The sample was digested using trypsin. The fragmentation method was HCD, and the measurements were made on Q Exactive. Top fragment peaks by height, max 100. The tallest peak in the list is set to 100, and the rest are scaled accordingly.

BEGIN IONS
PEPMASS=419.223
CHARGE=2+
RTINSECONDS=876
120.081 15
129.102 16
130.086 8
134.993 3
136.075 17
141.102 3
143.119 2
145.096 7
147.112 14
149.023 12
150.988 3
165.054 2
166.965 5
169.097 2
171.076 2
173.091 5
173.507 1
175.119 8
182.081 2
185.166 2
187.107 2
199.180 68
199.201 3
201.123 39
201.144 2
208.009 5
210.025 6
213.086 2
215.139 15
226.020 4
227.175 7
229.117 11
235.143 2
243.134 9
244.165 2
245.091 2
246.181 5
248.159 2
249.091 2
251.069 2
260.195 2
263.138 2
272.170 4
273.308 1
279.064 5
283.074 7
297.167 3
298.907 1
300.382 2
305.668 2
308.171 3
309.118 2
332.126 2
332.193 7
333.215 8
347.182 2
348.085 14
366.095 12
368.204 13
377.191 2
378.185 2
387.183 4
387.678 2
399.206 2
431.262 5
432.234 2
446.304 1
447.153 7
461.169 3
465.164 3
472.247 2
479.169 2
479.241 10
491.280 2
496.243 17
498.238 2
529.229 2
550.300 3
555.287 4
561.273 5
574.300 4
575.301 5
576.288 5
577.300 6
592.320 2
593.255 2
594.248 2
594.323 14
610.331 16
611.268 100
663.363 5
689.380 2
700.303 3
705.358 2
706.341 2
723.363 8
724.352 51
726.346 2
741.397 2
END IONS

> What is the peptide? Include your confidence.
LIDM[Dioxidation]SVK (confidence 90%)

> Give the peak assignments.
y1-H2O 129.102
y1-NH3 130.086
y1 147.112
a2 199.180
b2 227.175
y2 246.181
y3 333.215
internal DM[Dioxidation]S-H2O 348.085
internal DM[Dioxidation]S 366.095
internal DM[Dioxidation]SV 465.164
y4 496.243
y5-H2O 593.255
y5-NH3 594.248
y5 611.268
y6-H2O 706.341
y6 724.352

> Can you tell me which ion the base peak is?
Peak at m/z 611.268, assigned y5: the last 5 residues (DMSVK), charge 1+.